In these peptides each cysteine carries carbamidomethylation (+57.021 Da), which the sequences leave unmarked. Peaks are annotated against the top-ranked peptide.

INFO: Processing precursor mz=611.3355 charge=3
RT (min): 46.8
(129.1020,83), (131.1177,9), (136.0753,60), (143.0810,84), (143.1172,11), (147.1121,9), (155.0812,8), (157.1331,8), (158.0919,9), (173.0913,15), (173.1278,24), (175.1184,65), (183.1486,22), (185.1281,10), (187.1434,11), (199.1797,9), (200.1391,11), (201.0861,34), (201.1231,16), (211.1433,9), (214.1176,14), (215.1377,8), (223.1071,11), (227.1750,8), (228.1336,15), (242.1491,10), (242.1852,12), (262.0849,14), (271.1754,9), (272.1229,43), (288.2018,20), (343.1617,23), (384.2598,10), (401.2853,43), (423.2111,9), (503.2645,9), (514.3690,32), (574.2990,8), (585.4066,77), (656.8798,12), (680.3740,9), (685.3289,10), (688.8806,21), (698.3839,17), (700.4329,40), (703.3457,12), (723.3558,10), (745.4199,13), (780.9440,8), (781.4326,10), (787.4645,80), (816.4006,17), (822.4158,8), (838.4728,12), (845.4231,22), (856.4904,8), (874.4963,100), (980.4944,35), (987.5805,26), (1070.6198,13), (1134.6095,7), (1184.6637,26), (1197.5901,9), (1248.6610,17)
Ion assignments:
| m/z | ion |
|---|---|
| 143.0810 | b(2) |
| 157.1331 | int(AL-CO) |
| 158.0919 | y(1)-NH3 |
| 173.0913 | int(AE-CO) |
| 173.1278 | int(LS-CO) |
| 175.1184 | y(1) |
| 185.1281 | int(AL) |
| 199.1797 | int(IL-CO) |
| 201.0861 | int(AE) |
| 201.1231 | int(LS) |
| 227.1750 | int(IL) |
| 242.1852 | int(LK) |
| 262.0849 | int(NM(+15.99)) |
| 271.1754 | y(2)-NH3 |
| 272.1229 | b(3) |
| 288.2018 | y(2) |
| 343.1617 | b(4) |
| 384.2598 | y(3)-NH3 |
| 401.2853 | y(3) |
| 423.2111 | b(8)(2+) |
| 503.2645 | int(LKNM(+15.99)) |
| 514.3690 | y(4) |
| 585.4066 | y(5) |
| 656.8798 | y(12)-CH4SO(2+) |
| 680.3740 | b(7)-H2O |
| 688.8806 | y(12)(2+) |
| 698.3839 | b(7) |
| 700.4329 | y(6) |
| 745.4199 | y(13)(2+) |
| 780.9440 | y(14)(2+) |
| 787.4645 | y(7) |
| 845.4231 | b(8) |
| 856.4904 | y(8)-H2O |
| 874.4963 | y(8) |
| 987.5805 | y(9) |
| 1070.6198 | y(10)-CH4SO |
| 1134.6095 | y(10) |
| 1184.6637 | y(11)-CH4SO |
| 1248.6610 | y(11) |
Peptide: AAEALKNM(+15.99)LSSDAILIR (confidence 0.99)
Modifications: oxidation on M8; Molecular formula: C78H138N22O26S; Mass error: -1.5 ppm; Matched intensity: 70%; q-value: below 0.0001; Protein's organism: Phaeodactylum tricornutum; Neutral mass: 1830.985 Da; Residues whose order the peaks leave open: none

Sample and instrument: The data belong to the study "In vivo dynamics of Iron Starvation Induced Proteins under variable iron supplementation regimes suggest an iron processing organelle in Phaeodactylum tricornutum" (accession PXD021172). The sample is from Phaeodactylum tricornutum. The sample: material: cells. Proteins were proteolysed with trypsin. Recorded on Q Exactive Plus.